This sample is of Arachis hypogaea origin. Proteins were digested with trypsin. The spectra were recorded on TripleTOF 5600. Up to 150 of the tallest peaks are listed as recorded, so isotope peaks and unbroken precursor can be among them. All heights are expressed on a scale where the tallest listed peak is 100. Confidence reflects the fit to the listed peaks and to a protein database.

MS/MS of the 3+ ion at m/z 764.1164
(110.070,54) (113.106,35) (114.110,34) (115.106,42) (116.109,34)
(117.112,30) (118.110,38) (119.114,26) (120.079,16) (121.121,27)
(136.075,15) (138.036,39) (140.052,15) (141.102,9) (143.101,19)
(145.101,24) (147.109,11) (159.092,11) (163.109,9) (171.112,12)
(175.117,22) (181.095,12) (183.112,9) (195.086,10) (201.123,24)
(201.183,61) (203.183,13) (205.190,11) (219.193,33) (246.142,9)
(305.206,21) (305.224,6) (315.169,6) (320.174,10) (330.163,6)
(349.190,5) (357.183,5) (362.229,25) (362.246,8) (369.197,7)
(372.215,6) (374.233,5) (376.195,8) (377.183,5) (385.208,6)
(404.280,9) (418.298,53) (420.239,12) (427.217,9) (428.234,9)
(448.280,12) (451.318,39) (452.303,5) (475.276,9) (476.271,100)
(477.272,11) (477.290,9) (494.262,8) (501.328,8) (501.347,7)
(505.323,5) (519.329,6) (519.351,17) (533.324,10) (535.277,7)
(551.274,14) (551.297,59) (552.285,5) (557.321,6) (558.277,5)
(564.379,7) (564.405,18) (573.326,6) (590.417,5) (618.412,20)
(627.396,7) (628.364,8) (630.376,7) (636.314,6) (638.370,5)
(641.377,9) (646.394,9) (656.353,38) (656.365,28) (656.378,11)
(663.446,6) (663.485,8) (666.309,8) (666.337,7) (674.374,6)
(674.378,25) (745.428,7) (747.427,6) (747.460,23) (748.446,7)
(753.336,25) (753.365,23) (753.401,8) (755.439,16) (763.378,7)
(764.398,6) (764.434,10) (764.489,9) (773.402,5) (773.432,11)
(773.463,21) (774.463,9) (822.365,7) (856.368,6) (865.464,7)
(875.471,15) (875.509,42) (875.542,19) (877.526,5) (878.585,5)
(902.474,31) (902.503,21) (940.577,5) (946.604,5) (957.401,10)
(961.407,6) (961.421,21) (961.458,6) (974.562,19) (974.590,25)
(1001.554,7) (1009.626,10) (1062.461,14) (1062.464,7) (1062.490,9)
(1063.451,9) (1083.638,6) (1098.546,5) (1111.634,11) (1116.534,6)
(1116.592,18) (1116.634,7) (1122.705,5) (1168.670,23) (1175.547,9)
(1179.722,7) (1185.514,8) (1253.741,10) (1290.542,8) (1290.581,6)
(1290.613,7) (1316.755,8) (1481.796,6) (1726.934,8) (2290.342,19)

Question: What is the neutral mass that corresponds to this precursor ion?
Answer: 2289.327 Da, obtained as 3 × (m/z − 1.00728).

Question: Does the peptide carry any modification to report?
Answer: Yes, modified as follows: an iTRAQ 8-plex tag on the N-terminus and an iTRAQ 8-plex tag on K15.

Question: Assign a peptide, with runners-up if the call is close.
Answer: [+304.2054]-ITVEQVHGLMSQVIK[+304.2054]
Certainty: 0.99

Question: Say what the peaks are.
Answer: 110.07: immonium H; 113.11: reporter; 114.11: reporter; 115.11: reporter; 116.11: reporter; 117.11: reporter; 118.11: reporter; 119.11: reporter; 121.12: reporter; 315.17: internal SQV; 418.30: b1; 451.32: y1; 501.33: b2-H2O; 519.35: b2; 564.41: y2; 590.42: a3; 618.41: b3; 641.38: b9++; 663.49: y3; 747.46: b4; 875.51: b5; 974.59: b6; 1111.63: b7; 1122.71: y7; 1168.67: b8; 1179.72: y8; 1316.76: y9; 1481.80: b11-H2O; 1726.93: b13; 2290.34: precursor

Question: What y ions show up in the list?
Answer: y1, y2, y3, y7, y8 and y9.

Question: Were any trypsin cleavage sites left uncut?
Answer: There are none.